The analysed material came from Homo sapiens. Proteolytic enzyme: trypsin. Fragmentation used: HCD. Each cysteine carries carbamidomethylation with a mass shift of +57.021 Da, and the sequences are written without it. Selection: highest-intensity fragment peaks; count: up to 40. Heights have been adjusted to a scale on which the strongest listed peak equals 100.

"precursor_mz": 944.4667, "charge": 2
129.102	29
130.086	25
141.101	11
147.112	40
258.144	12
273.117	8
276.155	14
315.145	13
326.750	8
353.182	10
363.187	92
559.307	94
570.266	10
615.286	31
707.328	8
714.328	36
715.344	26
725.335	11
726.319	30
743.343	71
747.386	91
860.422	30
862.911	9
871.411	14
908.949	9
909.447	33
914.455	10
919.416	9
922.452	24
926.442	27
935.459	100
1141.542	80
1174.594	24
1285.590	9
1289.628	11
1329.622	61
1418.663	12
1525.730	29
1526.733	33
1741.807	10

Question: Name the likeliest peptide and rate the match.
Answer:
1) APTTVEDRVGDSTPVSEK - confident, 99%

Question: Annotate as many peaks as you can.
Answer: y1+ = 147.11 | y2+ = 276.16 | y3+ = 363.19 | y5+ = 559.31 | y7+ = 747.39 | y11+ = 1174.59 | y12+ = 1289.63 | y13+ = 1418.66 | y16++ = 860.42 | y17++ = 908.95 | b7+ = 714.33 | b11+ = 1141.54 | b13+ = 1329.62 | b15+ = 1525.73 | b17+ = 1741.81 | b17++ = 871.41 | y1-H2O+ = 129.10 | y1-NH3+ = 130.09 | y2-H2O+ = 258.14 | b4-H2O+ = 353.18 | b17-NH3++ = 862.91 | a2+ = 141.10 | p-H2O++ = 935.46 | b15+ isotope = 1526.73

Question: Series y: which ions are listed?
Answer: y1, y2, y3, y5, y7, y11, y12, y13, y16 and y17.